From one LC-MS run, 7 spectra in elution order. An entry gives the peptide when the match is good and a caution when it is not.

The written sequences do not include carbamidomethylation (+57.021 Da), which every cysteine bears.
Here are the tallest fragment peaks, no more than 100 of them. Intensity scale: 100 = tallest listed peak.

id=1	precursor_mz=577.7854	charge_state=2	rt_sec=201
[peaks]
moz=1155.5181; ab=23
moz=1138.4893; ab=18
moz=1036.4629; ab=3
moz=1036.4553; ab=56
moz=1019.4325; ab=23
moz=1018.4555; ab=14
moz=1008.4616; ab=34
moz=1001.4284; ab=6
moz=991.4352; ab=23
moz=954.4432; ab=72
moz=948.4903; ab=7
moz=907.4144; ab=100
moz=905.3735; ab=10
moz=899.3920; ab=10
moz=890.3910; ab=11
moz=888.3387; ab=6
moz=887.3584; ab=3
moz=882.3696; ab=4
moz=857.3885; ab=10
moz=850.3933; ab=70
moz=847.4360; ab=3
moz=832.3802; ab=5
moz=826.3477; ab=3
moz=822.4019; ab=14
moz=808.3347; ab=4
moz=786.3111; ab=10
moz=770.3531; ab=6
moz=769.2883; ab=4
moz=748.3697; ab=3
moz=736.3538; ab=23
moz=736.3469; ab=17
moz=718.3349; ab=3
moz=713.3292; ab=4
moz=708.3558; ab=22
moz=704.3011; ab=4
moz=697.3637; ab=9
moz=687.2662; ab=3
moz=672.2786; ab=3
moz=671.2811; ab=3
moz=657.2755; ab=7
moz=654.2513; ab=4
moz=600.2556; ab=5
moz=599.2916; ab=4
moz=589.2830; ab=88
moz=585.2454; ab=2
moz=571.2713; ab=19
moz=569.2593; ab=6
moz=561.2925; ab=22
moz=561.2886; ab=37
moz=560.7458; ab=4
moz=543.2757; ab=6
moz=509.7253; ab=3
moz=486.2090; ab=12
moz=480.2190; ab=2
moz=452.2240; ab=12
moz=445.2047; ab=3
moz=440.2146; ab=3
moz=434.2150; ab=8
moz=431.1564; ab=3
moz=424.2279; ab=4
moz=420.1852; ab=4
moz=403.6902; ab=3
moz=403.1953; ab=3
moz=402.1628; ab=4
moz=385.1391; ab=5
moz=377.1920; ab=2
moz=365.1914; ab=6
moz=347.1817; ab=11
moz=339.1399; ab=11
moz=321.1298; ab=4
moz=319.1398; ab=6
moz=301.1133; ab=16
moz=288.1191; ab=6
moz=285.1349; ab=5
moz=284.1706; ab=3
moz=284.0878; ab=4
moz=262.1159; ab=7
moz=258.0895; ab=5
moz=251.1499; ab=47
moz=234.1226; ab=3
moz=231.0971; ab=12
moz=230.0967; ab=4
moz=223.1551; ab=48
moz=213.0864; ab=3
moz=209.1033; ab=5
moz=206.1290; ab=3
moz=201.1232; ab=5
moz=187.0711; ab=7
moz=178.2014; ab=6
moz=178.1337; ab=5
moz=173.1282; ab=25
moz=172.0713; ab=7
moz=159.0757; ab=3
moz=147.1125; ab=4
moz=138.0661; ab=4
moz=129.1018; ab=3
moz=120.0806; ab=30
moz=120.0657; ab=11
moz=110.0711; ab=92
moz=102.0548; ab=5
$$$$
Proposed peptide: TVPCGNELHK (very weak)
Annotated peaks: y1 147.1125; y2 284.1706; y6 697.3637; y7 857.3885; y8 954.4432; b2 201.1232; b9 1008.4616; y1-H2O 129.1018; b9-NH3 991.4352; a2 173.1282; internal GNE 301.1133; internal PCGNEL 671.2811; imm. E 102.0548; imm. H 110.0711

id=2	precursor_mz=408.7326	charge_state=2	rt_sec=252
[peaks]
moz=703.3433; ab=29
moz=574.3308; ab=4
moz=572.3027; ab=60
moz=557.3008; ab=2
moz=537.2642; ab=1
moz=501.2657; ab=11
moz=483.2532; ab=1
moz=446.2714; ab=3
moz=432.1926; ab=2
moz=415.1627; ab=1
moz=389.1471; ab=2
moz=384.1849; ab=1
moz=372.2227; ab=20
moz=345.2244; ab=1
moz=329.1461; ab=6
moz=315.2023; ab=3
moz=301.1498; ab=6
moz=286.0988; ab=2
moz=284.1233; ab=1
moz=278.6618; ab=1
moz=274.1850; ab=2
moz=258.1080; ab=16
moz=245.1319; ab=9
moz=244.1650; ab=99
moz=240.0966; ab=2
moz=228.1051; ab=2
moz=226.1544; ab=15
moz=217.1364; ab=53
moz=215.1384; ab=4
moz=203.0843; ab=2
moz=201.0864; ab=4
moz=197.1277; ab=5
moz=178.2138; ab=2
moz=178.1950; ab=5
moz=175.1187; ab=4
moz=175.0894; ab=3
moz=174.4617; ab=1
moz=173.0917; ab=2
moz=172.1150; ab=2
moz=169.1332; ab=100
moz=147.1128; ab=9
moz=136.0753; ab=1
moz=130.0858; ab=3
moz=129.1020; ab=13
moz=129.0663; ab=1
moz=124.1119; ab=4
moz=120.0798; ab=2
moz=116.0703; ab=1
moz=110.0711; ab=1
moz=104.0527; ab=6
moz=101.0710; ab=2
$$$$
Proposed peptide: no reliable match

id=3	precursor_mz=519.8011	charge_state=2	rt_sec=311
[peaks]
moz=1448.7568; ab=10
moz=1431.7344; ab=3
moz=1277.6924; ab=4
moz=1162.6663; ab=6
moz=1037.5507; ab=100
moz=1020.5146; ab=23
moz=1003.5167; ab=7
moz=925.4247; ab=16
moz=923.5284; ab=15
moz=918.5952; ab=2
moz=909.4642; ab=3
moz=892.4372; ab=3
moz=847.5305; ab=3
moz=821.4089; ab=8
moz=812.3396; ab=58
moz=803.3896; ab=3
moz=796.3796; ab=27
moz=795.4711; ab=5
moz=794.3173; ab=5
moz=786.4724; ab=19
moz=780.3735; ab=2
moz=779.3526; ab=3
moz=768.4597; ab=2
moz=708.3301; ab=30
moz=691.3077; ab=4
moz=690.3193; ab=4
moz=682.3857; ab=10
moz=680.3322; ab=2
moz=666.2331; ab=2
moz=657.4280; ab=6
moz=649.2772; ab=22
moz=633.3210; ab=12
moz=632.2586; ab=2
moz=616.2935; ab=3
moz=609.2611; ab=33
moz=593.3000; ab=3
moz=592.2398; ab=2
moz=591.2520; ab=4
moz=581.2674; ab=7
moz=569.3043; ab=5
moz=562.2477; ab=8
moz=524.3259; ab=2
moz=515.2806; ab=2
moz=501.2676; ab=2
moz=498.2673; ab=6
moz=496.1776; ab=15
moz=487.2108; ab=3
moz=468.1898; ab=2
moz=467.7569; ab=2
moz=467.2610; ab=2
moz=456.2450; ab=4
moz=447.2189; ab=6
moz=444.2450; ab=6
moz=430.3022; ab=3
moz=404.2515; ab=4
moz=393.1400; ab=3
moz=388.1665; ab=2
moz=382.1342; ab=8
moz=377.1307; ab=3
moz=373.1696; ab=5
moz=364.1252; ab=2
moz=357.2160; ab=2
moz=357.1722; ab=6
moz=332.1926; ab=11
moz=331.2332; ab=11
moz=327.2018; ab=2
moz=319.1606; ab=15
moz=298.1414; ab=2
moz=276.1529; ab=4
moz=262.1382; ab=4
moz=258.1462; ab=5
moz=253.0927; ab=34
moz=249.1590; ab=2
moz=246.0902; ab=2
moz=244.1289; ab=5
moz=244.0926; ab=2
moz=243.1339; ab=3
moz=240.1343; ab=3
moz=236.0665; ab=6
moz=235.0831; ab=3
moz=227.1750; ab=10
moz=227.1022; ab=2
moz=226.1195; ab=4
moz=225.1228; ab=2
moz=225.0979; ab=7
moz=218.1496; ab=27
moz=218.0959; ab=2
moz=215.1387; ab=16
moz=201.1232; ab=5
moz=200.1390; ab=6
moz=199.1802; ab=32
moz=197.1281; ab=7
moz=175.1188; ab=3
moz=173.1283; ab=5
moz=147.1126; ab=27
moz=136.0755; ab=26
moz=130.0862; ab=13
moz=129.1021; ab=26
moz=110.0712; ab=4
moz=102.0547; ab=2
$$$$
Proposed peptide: KEHVDVIAK (moderate)
Annotated peaks: y1 147.1126; y2 218.1496; y3 331.2332; y4 430.3022; b2 258.1462; y1-H2O 129.1021; y1-NH3 130.0862; y2-H2O 200.1390; y2-NH3 201.1232; b2-H2O 240.1343; imm. E 102.0547; imm. H 110.0712
Looks chimeric with: ILYSDDGQK (2+), giving b2 227.1750; y3 332.1926; y4 447.2189; y5 562.2477; y6 649.2772; y7 812.3396; y8 925.4247

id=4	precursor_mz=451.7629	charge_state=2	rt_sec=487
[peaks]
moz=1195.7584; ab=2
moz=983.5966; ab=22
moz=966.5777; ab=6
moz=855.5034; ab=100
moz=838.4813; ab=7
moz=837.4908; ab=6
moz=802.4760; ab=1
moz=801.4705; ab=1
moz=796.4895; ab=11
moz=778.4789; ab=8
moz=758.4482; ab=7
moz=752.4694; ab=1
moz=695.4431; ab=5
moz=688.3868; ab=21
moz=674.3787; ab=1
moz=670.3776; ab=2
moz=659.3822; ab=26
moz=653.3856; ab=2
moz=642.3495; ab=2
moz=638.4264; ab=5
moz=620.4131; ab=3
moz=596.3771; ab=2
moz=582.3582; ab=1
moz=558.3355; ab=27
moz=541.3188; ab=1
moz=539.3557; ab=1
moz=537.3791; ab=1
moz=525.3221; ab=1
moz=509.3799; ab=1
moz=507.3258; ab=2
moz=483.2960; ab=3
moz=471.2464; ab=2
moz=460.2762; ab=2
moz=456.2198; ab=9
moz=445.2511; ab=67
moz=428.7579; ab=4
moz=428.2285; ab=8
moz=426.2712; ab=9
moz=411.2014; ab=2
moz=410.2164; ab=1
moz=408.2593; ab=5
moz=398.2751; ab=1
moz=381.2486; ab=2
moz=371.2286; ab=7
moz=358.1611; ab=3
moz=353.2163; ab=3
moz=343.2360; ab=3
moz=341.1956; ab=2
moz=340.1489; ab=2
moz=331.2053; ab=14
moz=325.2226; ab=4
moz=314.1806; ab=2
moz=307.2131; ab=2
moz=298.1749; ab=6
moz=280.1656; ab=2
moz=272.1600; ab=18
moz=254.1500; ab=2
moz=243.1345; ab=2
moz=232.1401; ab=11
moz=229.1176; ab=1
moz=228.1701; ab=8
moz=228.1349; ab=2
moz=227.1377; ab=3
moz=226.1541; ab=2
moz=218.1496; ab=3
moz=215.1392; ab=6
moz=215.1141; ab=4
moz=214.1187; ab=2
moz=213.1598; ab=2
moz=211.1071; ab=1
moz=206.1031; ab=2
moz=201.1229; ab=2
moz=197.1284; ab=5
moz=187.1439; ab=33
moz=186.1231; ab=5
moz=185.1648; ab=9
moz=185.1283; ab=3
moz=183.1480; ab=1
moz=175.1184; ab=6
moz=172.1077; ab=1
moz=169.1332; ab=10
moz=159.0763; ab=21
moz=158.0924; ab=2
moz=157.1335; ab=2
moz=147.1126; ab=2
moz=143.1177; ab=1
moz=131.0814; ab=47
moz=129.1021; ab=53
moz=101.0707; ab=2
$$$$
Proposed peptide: TLEVEIAK (very weak) / TLEVELAK (very weak)
Annotated peaks for the leading candidate: y1 147.1126; y2 218.1496; y4 460.2762; y6 688.3868; y7 801.4705; b2 215.1392; y1-H2O 129.1021; y2-NH3 201.1229; y6-H2O 670.3776; b2-H2O 197.1284; a2 187.1439; y7 isotope 802.4760

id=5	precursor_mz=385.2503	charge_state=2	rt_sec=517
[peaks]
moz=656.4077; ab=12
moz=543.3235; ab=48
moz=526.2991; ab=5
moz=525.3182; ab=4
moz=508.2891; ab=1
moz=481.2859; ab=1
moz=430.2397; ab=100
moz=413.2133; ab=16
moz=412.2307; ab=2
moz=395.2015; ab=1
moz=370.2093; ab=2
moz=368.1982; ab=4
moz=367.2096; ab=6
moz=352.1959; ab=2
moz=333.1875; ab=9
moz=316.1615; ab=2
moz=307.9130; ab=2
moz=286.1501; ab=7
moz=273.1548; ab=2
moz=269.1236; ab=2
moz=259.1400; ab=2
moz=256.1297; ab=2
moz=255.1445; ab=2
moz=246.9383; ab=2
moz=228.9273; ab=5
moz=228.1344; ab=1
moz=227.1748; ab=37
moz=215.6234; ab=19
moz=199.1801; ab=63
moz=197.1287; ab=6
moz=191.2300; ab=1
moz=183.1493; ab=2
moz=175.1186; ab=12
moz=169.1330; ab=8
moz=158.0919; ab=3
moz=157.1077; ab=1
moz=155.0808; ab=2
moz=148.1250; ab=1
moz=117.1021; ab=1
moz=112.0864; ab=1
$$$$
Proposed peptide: LLLPGTR (strong)
Annotated peaks: y1 175.1186; y3 333.1875; y4 430.2397; y4^2 215.6234; y5 543.3235; y6 656.4077; b2 227.1748; y1-H2O 157.1077; y1-NH3 158.0919; y2-NH3 259.1400; y3-NH3 316.1615; y4-H2O 412.2307; y4-NH3 413.2133; y5-H2O 525.3182; y5-NH3 526.2991; a2 199.1801; internal PG 155.0808; internal PGT 256.1297; imm. R-NH3 112.0864

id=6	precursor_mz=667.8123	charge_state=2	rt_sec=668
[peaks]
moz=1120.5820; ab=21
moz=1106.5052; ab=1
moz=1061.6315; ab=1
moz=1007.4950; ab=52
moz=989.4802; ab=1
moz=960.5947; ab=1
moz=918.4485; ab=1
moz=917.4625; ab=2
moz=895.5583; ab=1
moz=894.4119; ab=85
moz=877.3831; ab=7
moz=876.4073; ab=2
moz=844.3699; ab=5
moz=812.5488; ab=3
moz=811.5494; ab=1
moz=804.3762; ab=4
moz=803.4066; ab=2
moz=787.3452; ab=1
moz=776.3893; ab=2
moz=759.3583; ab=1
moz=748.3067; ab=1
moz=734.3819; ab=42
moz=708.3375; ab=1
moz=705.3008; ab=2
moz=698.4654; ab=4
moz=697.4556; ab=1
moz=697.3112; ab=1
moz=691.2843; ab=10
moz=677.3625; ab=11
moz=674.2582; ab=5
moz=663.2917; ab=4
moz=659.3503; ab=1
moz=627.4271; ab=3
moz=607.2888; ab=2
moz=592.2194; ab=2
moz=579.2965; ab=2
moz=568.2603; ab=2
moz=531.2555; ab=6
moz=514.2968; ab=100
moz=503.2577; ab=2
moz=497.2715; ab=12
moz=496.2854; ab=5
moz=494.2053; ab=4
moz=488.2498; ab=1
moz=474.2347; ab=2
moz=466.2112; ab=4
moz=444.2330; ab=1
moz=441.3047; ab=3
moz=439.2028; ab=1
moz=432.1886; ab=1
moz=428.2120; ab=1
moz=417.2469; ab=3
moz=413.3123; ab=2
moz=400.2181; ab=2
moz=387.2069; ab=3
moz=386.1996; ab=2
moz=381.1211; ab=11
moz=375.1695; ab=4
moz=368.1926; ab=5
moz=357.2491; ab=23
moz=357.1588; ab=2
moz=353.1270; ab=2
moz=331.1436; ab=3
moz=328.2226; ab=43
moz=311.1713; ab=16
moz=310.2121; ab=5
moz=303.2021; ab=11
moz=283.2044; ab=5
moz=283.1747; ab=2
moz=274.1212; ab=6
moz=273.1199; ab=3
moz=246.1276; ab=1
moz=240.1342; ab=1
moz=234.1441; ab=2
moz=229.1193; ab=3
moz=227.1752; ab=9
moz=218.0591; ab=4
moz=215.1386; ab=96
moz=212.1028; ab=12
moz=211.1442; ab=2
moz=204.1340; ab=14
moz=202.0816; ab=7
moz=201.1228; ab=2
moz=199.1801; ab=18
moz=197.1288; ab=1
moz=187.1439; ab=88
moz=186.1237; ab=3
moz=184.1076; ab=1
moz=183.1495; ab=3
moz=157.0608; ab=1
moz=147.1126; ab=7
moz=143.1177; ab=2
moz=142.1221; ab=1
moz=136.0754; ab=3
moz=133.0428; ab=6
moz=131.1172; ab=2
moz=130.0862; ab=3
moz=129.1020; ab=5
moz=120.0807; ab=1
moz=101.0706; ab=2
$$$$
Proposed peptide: LDVYFEYEEK (weak)
Annotated peaks: y1 147.1126; y4 568.2603; y5 697.3112; y6 844.3699; y8 1106.5052; b2 229.1193; y1-H2O 129.1020; y1-NH3 130.0862; a2 201.1228; imm. F 120.0807; imm. Y 136.0754

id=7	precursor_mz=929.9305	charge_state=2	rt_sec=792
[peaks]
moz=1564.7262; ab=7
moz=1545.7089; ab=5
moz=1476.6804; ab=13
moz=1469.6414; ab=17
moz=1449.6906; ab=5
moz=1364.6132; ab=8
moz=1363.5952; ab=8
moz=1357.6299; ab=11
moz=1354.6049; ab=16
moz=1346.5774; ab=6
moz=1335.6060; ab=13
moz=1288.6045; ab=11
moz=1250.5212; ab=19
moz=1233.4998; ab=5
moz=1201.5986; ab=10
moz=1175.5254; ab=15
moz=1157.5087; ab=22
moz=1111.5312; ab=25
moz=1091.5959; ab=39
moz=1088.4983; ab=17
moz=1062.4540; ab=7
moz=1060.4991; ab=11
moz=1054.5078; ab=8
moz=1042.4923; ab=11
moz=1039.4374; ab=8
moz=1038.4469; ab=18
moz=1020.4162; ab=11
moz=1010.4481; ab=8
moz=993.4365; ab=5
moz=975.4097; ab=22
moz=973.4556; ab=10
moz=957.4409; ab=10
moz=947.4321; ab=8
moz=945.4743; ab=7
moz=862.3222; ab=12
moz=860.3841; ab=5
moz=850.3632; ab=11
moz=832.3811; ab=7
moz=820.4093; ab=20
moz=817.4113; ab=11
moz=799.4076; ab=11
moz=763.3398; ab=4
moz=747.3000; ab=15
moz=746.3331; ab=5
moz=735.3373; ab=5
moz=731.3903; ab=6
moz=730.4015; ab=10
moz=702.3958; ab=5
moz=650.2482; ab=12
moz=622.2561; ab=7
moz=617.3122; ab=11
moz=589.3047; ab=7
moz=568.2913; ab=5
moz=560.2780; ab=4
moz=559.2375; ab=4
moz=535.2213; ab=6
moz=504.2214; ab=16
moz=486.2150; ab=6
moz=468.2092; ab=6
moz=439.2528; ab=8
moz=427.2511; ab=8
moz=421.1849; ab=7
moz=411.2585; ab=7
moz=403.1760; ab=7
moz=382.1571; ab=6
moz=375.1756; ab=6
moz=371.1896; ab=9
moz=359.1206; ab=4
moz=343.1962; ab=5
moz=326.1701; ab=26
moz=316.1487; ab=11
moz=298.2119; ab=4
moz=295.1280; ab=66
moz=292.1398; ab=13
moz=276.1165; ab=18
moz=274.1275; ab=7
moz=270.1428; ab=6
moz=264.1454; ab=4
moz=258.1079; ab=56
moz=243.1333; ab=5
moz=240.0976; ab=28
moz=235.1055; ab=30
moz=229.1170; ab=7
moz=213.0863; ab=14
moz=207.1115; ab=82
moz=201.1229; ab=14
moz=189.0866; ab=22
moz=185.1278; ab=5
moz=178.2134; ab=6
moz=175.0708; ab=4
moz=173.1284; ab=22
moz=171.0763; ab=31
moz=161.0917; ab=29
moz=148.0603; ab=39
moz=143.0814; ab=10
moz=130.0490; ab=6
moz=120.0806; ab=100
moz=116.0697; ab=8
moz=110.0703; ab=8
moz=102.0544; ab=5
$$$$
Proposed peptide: not identified

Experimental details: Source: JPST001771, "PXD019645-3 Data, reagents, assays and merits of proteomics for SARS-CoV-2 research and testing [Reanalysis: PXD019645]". Conditions of this sample: material: cells. Digestion: trypsin. Source instrument: Orbitrap Fusion Lumos.